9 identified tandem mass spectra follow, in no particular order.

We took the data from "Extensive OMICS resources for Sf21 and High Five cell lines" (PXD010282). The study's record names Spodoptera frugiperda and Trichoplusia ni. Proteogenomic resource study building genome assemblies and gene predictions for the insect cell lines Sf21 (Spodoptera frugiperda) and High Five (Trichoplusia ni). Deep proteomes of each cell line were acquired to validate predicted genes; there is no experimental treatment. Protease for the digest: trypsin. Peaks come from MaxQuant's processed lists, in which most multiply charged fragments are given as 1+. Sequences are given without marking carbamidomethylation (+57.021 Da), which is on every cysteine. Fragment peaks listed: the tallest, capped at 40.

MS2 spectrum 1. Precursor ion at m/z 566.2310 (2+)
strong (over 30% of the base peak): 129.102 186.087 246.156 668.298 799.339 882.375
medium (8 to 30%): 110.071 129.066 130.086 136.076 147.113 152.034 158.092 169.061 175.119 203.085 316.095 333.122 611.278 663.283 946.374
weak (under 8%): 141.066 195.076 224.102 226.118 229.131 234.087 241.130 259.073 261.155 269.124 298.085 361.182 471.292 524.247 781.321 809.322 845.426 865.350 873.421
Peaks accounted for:
y1 +R 175.119
y2 +A 246.156
y3 +D 361.182
y4 +Y 524.247
y5 +S 611.278
y6 +G 668.298
y7 +M 799.339
y8 +M[Oxidation] 946.374
b2 +GQ 186.087
b3 +M[Oxidation] 333.122
y2-NH3 229.131
y8-CH4SO 882.375
b2-NH3 169.061
b3-CH4SO 269.124
b3-NH3 316.095
a2 158.092
imm. Y 136.076
Best hit: GQM[Oxidation]MGSYDAR [99%]
Bonds covered: 8 of 9
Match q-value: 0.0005
Protein: NADH dehydrogenase [ubiquinone] 1 beta subcomplex subunit 7 (LOC126911932, A0A2H1VC38)

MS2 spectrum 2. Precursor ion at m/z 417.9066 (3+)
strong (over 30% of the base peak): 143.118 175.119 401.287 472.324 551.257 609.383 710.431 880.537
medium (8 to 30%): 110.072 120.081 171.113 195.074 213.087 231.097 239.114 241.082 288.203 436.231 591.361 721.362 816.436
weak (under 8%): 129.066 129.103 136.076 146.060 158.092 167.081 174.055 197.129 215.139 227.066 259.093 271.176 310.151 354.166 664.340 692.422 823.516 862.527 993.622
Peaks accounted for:
y1 +R 175.119
y2 +I 288.203
y3 +L 401.287
y4 +A 472.324
y5 +H 609.383
y6 +T 710.431
y7 +I 823.516
y8 +G 880.537
y9 +L 993.622
b2 +EE 259.093
y1-NH3 158.092
y2-NH3 271.176
y6-H2O 692.422
y8-H2O 862.527
b2-H2O 241.082
b3-H2O 354.166
a2 231.097
int LG-CO 143.118
int LG 171.113
int IT-H2O 197.129
int IT 215.139
int TH 239.114
int THA 310.151
imm. H 110.072
Best hit: EELGITHALIR [99%]
Bonds covered: 9 of 10
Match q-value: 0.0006
Protein: cystathionine gamma-lyase (LOC118272150, A0A2H1VG61)

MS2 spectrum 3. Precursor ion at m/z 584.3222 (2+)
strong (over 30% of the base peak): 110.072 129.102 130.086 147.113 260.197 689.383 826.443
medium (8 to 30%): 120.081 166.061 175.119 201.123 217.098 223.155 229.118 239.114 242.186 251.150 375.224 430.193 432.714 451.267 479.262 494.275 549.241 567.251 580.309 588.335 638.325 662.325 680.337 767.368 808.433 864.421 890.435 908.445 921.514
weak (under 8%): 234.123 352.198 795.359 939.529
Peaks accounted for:
y1 +K 147.113
y2 +L 260.197
y3 +D 375.224
y6 +GGV 588.335
y7 +T 689.383
y8 +H 826.443
y9 +I 939.529
b2 +LD 229.118
b4 +IH 479.262
b5 +T 580.309
b9 908.445
y1-H2O 129.102
y1-NH3 130.086
y2-H2O 242.186
y8-H2O 808.433
y9-H2O 921.514
b9-H2O 890.435
a2 201.123
a4 451.267
int IH-CO 223.155
int HT 239.114
int IH 251.150
int IHT 352.198
imm. H 110.072
Best hit: LDIHTGGVDLK [99%]
Bonds covered: 7 of 10
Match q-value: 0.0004

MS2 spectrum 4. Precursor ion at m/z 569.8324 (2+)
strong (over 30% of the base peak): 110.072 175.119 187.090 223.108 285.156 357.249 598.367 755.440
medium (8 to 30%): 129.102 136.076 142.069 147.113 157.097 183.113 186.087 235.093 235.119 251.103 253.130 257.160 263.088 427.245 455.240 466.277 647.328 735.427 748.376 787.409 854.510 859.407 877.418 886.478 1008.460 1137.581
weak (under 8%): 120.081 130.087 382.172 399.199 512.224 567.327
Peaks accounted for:
y1 +K 147.113
y3 +PL 357.249
y8 755.440
y9 +V 854.510
b2 +VG 157.097
b3 +Q 285.156
y1-NH3 130.087
a2 129.102
a3 257.160
int GGA 186.087
Best hit: VGQVGGANVPLK [90%]
Bonds covered: 5 of 11
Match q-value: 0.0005
Protein: Host cell factor 1 (LOC118270951, A0A2H1WX93)

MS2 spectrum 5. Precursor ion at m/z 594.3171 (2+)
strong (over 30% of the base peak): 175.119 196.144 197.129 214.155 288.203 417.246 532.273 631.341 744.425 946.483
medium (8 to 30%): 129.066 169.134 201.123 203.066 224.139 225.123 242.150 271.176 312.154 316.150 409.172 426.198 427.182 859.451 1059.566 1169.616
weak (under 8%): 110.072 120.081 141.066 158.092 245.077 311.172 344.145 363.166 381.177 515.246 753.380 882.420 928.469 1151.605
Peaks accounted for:
y1 +R 175.119
y2 +I 288.203
y3 +E 417.246
y4 +D 532.273
y5 +V 631.341
y6 +L 744.425
y7 +D 859.451
y8 +S 946.483
y9 +L 1059.566
b2 +QL 242.150
y1-NH3 158.092
y2-NH3 271.176
y4-NH3 515.246
y8-H2O 928.469
b2-H2O 224.139
b2-NH3 225.123
b3-H2O 311.172
b3-NH3 312.154
b4-H2O 426.198
b4-NH3 427.182
b7-H2O 753.380
b8-H2O 882.420
a2 214.155
int LS 201.123
int SD 203.066
int DE 245.077
int LSD 316.150
int VDE 344.145
Best hit: QLSDLVDEIR [99%]
Bonds covered: 9 of 9
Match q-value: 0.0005

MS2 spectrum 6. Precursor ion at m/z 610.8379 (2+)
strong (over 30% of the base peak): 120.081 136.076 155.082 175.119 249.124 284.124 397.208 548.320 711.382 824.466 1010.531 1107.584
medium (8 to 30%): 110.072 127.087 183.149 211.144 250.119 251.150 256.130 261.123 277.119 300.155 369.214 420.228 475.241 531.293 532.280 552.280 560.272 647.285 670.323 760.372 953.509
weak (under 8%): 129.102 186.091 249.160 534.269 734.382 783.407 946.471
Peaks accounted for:
y1 +R 175.119
y4 +PYI 548.320
y5 +Y 711.382
y6 +L 824.466
y7 +E 953.509
y8 +G 1010.531
y9 +P 1107.584
b2 +IP 211.144
b4 +GE 397.208
y4-NH3 531.293
a2 183.149
a4 369.214
int PG-CO 127.087
int PG 155.082
int YP 261.123
int PGE 284.124
int GEL 300.155
int PGELY 560.272
imm. Y 136.076
Best hit: IPGELYPYIR [99%]
Bonds covered: 7 of 9
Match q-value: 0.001

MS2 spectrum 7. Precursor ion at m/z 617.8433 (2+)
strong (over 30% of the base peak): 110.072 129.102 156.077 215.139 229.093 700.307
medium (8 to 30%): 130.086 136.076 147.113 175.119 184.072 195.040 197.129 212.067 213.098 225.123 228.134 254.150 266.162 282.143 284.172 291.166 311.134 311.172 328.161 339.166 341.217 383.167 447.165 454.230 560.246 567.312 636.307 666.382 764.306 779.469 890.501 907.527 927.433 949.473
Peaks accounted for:
y1 +K 147.113
y3 +GS 291.166
y4 +Y 454.230
y5 +L 567.312
y6 +V 666.382
y7 +L 779.469
y8 +Q 907.527
b2 +NN 229.093
b3 +V 328.161
y1-H2O 129.102
y1-NH3 130.086
y8-NH3 890.501
b2-NH3 212.067
b3-NH3 311.134
int VQL 341.217
imm. Y 136.076
Best hit: NNVQLVLYGSK [99%]
Bonds covered: 8 of 10
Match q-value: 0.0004

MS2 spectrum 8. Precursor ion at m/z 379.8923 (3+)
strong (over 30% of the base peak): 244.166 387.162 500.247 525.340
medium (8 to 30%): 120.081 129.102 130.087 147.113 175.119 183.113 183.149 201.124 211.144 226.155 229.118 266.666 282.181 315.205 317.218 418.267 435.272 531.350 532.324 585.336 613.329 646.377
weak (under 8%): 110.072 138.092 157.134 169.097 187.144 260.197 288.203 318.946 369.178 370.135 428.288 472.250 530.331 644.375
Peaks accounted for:
y1 +K 147.113
y2 +P 244.166
y3 +A 315.205
y4 +L 428.288
y5 +P 525.340
b3 +RDD 387.162
b4 +L 500.247
b5 +L 613.329
y1-H2O 129.102
y1-NH3 130.087
y2-H2O 226.155
b3-NH3 370.135
a4 472.250
a5 585.336
int AP 169.097
int LP-CO 183.149
int DL-CO 201.124
int LP 211.144
int DL 229.118
int PLA 282.181
Best hit: RDDLLPLAPK [99%]
Bonds covered: 7 of 9
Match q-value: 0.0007

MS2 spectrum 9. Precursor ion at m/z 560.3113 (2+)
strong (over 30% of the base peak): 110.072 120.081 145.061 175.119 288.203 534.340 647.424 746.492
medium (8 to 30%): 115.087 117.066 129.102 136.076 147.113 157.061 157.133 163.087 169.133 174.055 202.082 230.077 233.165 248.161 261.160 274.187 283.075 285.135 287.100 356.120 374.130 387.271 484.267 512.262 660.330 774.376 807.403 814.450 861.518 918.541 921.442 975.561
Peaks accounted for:
y1 +R 175.119
y2 +V 274.187
y3 +L 387.271
y4 +F 534.340
y5 +L 647.424
y6 +V 746.492
y7 +D 861.518
y8 +G 918.541
y9 +G 975.561
b2 +SG 145.061
b3 +G 202.082
b5 +GD 374.130
b5-H2O 356.120
a2 117.066
int GGD 230.077
int LF-CO 233.165
int LF 261.160
int GGGD 287.100
imm. F 120.081
Best hit: SGGGDVLFLVR [99%]
Bonds covered: 9 of 10
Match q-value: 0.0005
Protein: SFRICE_001926 (SFRICE_001926, A0A2H1W282)